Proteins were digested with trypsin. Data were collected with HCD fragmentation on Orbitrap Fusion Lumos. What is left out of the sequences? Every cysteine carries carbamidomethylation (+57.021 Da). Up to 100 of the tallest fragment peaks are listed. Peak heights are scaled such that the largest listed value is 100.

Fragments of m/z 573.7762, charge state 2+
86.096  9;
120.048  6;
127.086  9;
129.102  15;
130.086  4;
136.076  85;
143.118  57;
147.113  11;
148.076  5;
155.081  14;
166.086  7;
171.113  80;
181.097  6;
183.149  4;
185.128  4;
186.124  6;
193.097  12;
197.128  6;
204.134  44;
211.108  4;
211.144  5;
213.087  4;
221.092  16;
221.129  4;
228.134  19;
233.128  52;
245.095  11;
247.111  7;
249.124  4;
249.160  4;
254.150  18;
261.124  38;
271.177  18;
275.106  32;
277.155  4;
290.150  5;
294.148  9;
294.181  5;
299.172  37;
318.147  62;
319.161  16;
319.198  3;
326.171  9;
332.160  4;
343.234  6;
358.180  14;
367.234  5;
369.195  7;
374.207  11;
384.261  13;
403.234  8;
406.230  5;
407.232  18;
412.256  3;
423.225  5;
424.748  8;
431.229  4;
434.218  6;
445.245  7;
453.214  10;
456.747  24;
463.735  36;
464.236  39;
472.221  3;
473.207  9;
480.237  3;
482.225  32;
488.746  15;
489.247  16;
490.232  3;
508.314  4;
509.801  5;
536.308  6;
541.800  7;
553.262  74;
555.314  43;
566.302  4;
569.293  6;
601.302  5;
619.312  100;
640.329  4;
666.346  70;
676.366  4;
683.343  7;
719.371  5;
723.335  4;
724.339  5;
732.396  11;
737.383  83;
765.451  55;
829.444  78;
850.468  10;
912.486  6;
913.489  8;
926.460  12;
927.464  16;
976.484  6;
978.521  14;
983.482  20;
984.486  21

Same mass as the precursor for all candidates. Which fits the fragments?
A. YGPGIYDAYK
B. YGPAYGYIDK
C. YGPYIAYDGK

Choice C (YGPYIAYDGK). Matching b and y ions: 6 for A, 6 for B and 11 for C.

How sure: confident, 99%
Peak identities:
136.076 imm. Y
553.262 y5
666.346 y6
318.147 b3
204.134 y2
464.236 y8^2+i
463.735 y8^2
482.225 y4
984.486 y9+i
983.482 y9
319.161 y3
221.092 b2
129.102 y1-H2O
193.097 a2
926.460 y8
147.113 y1
374.207 internal-PYI
86.096 imm. L/I
445.245 internal-PYIA
186.124 y2-H2O
290.150 a3
130.086 y1-NH3
723.335 internal-PYIAYD
431.229 internal-GPYI
Likely interfering peptide: AVM[+15.9949]PLPDLM[+15.9949]K (2+, m/z 573.80): b2 171.113, y2 294.148, y3 407.232, y5 619.312, y6 732.396, y7 829.444, y8 976.484